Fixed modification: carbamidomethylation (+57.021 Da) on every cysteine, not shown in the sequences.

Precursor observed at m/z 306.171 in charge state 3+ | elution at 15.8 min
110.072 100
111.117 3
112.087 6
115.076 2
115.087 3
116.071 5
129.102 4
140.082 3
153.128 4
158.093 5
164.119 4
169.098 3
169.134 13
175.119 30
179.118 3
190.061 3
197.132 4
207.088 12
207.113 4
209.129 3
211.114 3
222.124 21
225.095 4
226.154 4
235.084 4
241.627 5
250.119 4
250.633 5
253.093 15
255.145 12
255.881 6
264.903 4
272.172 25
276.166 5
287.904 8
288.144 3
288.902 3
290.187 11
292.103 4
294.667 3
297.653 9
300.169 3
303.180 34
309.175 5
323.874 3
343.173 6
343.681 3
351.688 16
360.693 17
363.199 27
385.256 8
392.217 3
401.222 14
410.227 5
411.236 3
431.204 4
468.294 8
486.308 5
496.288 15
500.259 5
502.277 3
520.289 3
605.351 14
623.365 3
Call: no reliable match

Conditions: The digestion used trypsin. Tandem mass spectra were obtained on Q Exactive HF by means of HCD fragmentation.